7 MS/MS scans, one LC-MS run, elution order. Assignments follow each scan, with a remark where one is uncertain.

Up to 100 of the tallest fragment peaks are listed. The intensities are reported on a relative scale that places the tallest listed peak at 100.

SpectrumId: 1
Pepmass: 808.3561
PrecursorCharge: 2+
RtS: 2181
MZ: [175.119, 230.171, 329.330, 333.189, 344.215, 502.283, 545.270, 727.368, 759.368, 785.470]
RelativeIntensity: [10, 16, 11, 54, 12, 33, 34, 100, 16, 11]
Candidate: (tmt)-NSAPASM(ox)S(ph)PDGTR
Match confidence: leaning
Alternative assignments: (tmt)-NSAPAS(ph)M(ox)SPDGTR (doubtful)
Taxon: Mus musculus
Peak assignments for the first candidate: y1 175.119, cleaved tag 230.171, y3 333.189, b1 344.215, b3 502.283, y5 545.270, prec-H3PO4(2+) 759.368

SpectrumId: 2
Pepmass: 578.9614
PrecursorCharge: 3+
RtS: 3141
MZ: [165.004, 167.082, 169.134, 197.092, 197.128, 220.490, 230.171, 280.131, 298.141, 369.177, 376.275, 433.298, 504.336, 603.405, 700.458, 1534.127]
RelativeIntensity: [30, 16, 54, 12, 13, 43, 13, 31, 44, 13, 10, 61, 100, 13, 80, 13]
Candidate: (ac)-ATTAQQS(ph)PQPVAGK(tmt)
Match confidence: tentative
Alternative assignments: (ac)-AT(ph)TAQQSPQPVAGK(tmt) (doubtful); (ac)-ATT(ph)AQQSPQPVAGK(tmt) (doubtful)
Taxon: Mus musculus
Peak assignments for the first candidate: int PV-CO 169.134, b2-H2O 197.092, int PV 197.128, cleaved tag 230.171, b3-H2O 298.141, b4-H2O 369.177, y1 376.275, y2 433.298, y3 504.336, y4 603.405, y5 700.458

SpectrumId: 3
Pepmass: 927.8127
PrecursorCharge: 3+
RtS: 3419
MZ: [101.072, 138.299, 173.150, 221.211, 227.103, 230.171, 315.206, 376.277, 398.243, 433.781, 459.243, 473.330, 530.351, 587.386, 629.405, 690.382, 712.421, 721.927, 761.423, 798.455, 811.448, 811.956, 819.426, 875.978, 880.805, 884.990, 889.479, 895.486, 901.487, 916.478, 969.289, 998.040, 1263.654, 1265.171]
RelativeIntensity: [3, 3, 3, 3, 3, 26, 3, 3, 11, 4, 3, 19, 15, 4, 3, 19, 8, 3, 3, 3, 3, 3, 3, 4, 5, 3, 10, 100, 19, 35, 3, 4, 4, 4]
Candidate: (tmt)-SRRPS(ph)VTQGTGLSTQPEC(cam)GPK(tmt)
Match confidence: tentative
Alternative assignments: (tmt)-SRRPSVTQGTGLS(ph)TQPEC(cam)GPK(tmt) (doubtful); (tmt)-SRRPSVTQGTGLST(ph)QPEC(cam)GPK(tmt) (doubtful); (tmt)-SRRPSVTQGT(ph)GLSTQPEC(cam)GPK(tmt) (doubtful)
Taxon: Mus musculus
Peak assignments for the first candidate: immonium Q 101.072, cleaved tag 230.171, b3(2+) 315.206, y1 376.277, b5-H3PO4(2+) 398.243, y2 473.330, y3 530.351, b3 629.405, y4 690.382, y5 819.426, y6 916.478

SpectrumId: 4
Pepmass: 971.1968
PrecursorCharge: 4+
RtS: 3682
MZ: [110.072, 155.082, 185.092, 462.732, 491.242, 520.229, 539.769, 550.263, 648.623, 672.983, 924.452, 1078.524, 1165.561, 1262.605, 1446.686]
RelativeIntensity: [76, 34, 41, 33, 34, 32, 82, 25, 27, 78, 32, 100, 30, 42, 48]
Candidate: (tmt)-RDS(ph)DM(ox)ASHIQQPGGHGNPGPAPSPSPGPGPGPGASER
Match confidence: doubtful
Alternative assignments: (tmt)-RDSDM(ox)AS(ph)HIQQPGGHGNPGPAPSPSPGPGPGPGASER (doubtful); (tmt)-RDSDM(ox)ASHIQQPGGHGNPGPAPS(ph)PSPGPGPGPGASER (doubtful)
Peak assignments for the first candidate: immonium H 110.072, int PG 155.082, int PS 185.092, y10(2+) 462.732, y11(2+) 491.242, int PGGHGN 520.229, y12(2+) 539.769, y10 924.452, y12 1078.524, y13 1165.561, y14 1262.605, y16 1446.686

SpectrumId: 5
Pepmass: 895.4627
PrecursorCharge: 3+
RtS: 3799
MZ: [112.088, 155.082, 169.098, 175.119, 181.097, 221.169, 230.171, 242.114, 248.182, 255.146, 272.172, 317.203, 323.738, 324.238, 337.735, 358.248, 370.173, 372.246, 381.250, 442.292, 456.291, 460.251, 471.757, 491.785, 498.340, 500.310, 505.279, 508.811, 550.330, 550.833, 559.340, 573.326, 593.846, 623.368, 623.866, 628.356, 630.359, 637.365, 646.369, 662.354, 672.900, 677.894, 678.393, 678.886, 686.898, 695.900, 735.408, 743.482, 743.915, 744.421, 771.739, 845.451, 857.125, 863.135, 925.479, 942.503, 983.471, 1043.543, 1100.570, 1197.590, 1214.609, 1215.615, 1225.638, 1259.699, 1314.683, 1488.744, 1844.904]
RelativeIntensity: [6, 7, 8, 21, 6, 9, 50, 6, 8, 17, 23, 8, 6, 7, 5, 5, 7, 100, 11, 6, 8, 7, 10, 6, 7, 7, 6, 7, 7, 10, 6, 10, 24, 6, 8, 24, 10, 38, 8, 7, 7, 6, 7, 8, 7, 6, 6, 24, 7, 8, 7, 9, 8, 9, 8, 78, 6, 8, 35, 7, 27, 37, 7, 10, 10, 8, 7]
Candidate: (tmt)-SK(tmt)S(ph)PASTSSVNGTPGSQLSTPR
Match confidence: confident
Alternative assignments: n/a
Explained intensity: 69% | Taxon: Mus musculus
Peak assignments: immonium R-NH3 112.088, int PG 155.082, int PA 169.098, y1 175.119, cleaved tag 230.171, int PGS 242.114, y2-NH3 255.146, y2 272.172, b1 317.203, b2(2+) 337.735, int NGTP 370.173, b3-H3PO4(2+) 372.246, b5-H3PO4(2+) 456.291, y4 460.251, y9(2+) 471.757, b5(2+) 505.279, b7-H3PO4(2+) 550.330, b7-H3PO4(2+) 13C 550.833, b8-H3PO4(2+) 593.846, b9-H3PO4(2+) 637.365, b10-H3PO4(2+) 686.898, b3-H3PO4 743.482, b11-H3PO4(2+) 743.915, b11-H3PO4(2+) 13C 744.421, y8 845.451, y9-NH3 925.479, y9 942.503, y10 1043.543, y11 1100.570, y12-NH3 1197.590, y12 1214.609, y12 13C 1215.615

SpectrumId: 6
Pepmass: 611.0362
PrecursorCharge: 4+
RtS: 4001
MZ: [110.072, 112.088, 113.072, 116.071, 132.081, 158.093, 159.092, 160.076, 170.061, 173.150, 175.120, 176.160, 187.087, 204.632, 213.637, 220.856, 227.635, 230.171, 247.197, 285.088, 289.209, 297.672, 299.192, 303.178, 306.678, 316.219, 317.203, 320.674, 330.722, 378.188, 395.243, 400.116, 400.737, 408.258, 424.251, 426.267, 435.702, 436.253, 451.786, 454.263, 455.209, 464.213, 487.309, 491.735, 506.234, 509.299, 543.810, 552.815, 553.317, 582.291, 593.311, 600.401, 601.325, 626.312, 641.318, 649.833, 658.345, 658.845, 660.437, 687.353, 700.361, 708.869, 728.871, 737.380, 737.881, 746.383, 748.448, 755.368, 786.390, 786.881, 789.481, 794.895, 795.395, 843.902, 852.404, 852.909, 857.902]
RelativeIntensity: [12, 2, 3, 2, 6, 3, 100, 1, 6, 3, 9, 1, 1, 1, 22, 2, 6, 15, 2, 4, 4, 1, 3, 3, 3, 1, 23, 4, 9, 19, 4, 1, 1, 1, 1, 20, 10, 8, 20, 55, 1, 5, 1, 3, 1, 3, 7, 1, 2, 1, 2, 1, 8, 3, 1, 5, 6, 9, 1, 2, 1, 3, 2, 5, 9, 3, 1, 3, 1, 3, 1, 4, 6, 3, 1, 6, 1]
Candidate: (tmt)-SHWDDGTNDS(ph)DLEK(tmt)GAR
Match confidence: confident
Alternative assignments: n/a
Explained intensity: 78% | Taxon: Mus musculus
Peak assignments: immonium H 110.072, immonium R-NH3 112.088, y1-NH3 158.093, immonium W 159.092, y1 175.120, b2(2+) 227.635, cleaved tag 230.171, a1 289.209, y3 303.178, b1 317.203, b3(2+) 320.674, y4(2+) 330.722, b4(2+) 378.188, y5(2+) 395.243, a2 426.267, b5(2+) 435.702, b2-H2O 436.253, y6(2+) 451.786, b2 454.263, b6-H2O(2+) 455.209, b6(2+) 464.213, int EK(tmt) 487.309, y7(2+) 509.299, y8-H3PO4(2+) 543.810, y9-H3PO4(2+) 601.325, y10-H3PO4(2+) 658.345, y10-H3PO4(2+) 13C 658.845, y4 660.437, y11-H3PO4(2+) 708.869, y12-H3PO4(2+) 737.380, y12-H3PO4(2+) 13C 737.881, b4 755.368, y5 789.481, y13-H3PO4(2+) 794.895, y13-H3PO4(2+) 13C 795.395, y14-H3PO4(2+) 852.404

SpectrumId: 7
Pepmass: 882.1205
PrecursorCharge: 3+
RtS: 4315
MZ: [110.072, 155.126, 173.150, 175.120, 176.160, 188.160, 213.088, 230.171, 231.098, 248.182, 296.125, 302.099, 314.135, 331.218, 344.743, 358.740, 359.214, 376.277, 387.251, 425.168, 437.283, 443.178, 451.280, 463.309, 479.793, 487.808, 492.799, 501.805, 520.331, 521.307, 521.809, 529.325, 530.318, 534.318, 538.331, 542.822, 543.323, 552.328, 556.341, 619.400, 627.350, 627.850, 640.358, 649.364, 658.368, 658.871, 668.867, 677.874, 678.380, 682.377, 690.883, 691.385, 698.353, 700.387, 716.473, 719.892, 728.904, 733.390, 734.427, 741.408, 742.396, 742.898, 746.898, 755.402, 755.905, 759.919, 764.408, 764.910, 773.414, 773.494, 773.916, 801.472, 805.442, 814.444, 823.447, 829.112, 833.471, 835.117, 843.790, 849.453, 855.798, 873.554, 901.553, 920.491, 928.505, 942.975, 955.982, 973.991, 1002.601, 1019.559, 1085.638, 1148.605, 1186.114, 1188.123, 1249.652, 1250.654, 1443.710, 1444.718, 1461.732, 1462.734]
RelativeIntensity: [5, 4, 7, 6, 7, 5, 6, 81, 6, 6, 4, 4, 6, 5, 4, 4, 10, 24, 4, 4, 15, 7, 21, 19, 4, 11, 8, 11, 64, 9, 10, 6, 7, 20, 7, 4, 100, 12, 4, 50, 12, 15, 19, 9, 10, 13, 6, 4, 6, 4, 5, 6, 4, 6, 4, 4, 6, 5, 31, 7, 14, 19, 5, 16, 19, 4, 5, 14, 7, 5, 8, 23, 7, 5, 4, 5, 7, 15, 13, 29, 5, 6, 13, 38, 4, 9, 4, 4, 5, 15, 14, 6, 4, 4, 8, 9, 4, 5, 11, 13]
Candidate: (tmt)-EK(tmt)GQTT(ph)PDTEVADDVGSK(tmt)
Match confidence: fairly confident
Alternative assignments: n/a
Explained intensity: 57% | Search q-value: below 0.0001 | Taxon: Mus musculus
Peak assignments: int PD 213.088, cleaved tag 230.171, int TE 231.098, int PDT-H2O 296.125, int ADD 302.099, int PDT 314.135, a1 331.218, b2(2+) 358.740, b1 359.214, y1 376.277, b3(2+) 387.251, int PDTE 443.178, b4(2+) 451.280, y2 463.309, b5-H2O(2+) 492.799, b5(2+) 501.805, y3 520.331, b6-H3PO4(2+) 543.323, y4 619.400, b8-H3PO4(2+) 649.364, b8(2+) 698.353, b2 716.473, y5 734.427, b10-H3PO4(2+) 764.408, b3 773.494, y6 849.453, a4 873.554, b4 901.553, y7 920.491, b5 1002.601, y8 1019.559, b6-H3PO4 1085.638, y9 1148.605, y10 1249.652, y10 13C 1250.654, y12-H2O 1443.710, y12-NH3 1444.718, y12 1461.732, y12 13C 1462.734

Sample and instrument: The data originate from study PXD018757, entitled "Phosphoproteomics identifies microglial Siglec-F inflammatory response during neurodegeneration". The sample was sourced from Mus musculus. The sample: method: TMT labelled, phosphopeptide enrichment, LC-MS/MS. Digestion: trypsin. Fragmentation technique: HCD.